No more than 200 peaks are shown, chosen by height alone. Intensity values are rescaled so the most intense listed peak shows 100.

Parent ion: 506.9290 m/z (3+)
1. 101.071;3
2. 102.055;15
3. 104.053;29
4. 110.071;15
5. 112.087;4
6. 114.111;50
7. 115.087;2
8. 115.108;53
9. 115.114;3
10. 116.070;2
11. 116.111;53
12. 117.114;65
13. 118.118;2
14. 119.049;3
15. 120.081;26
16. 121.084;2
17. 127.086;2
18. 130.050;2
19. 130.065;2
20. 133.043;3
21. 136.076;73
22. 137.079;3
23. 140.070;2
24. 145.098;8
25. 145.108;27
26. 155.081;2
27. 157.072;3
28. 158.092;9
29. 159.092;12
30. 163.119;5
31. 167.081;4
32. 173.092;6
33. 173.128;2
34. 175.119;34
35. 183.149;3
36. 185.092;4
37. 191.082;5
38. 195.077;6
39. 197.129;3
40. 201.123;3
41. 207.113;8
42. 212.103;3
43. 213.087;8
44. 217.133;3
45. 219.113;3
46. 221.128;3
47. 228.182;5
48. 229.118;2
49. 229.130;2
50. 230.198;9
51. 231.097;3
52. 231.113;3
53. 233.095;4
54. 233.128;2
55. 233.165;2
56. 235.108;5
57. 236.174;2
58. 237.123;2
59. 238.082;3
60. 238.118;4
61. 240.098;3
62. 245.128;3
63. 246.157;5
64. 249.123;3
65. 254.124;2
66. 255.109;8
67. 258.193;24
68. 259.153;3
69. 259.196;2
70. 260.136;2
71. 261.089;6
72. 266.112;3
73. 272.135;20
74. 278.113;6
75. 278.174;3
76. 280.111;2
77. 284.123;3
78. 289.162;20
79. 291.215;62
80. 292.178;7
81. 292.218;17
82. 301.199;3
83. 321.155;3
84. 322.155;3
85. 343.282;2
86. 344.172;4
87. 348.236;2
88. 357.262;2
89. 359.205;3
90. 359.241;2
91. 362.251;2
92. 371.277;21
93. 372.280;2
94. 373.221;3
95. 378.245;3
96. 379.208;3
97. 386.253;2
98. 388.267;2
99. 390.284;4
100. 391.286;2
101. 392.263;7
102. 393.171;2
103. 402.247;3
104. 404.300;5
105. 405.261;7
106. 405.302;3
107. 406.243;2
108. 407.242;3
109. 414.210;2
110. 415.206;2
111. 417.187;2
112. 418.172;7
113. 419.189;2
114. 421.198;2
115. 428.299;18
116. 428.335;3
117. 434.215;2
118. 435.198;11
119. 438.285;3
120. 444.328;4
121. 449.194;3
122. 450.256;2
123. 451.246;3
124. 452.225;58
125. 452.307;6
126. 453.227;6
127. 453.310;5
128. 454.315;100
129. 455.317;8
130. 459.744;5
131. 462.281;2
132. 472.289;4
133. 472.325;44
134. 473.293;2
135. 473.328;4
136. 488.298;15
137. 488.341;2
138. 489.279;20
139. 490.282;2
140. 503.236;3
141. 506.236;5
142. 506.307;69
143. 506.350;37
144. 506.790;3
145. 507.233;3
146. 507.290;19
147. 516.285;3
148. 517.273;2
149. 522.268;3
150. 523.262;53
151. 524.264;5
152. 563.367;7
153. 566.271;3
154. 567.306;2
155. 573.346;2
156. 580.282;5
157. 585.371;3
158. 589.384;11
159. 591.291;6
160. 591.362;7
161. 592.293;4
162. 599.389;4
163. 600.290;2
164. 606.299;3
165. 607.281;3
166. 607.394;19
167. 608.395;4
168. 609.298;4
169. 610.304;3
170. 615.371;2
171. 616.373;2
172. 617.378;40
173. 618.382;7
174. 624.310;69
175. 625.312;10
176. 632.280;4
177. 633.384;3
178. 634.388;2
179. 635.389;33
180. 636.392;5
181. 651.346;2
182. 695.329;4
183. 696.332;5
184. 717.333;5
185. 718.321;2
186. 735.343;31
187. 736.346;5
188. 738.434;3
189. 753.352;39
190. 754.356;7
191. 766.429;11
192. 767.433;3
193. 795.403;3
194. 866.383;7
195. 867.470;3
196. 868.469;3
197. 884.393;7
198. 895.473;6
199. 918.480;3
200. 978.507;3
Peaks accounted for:
175.119	y1 +R
289.162	y2 +N
452.225	y3 +Y
523.262	y4 +A
624.310	y5 +T
753.352	y6 +E
884.393	y7 +M
421.198	y10^3 +LTY
258.193	b1 +(itraq4)-L
371.277	b2 +L
472.325	b3 +T
635.389	b4 +Y
766.429	b5 +M
895.473	b6 +E
158.092	y1-NH3
272.135	y2-NH3
434.215	y3-H2O
435.198	y3-NH3
606.299	y5-H2O
607.281	y5-NH3
735.343	y6-H2O
866.383	y7-H2O
454.315	b3-H2O
617.378	b4-H2O
978.507	b7-H2O
230.198	a1
343.282	a2
444.328	a3
607.394	a4
738.434	a5
145.098	internal TA-CO
155.081	internal TA-H2O
173.092	internal TA
207.113	internal AY-CO
213.087	internal ET-H2O
231.097	internal ET
233.095	internal ME-CO
235.108	internal AY
261.089	internal ME
278.113	internal YN
102.055	imm. E
104.053	imm. M
112.087	imm. R-NH3
136.076	imm. Y
145.108	cleaved tag
114.111	reporter ion
115.108	reporter ion
115.114	reporter ion
116.111	reporter ion
117.114	reporter ion
118.118	reporter ion isotope
137.079	imm. Y isotope
259.196	b1 isotope
372.280	b2 isotope
453.227	y3 isotope
455.317	b3-H2O isotope
473.328	b3 isotope
524.264	y4 isotope
608.395	a4 isotope
618.382	b4-H2O isotope
625.312	y5 isotope
636.392	b4 isotope
736.346	y6-H2O isotope
754.356	y6 isotope
767.433	b5 isotope
Peptide candidates:
- (itraq4)-LLTYMETAYNR (prob. 0.99)
PTMs: an iTRAQ 4-plex tag on the N-terminus
Calculated monoisotopic mass: 1517.7670 Da
Bonds covered: 10 of 10
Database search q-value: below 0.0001
Organism: Mus musculus

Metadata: The biological material was derived from Mus musculus. Sample conditions: material: sperm; itraq mix: Cmtm4 knockout and wild type. Proteolysis: trypsin. The instrument used was Q Exactive.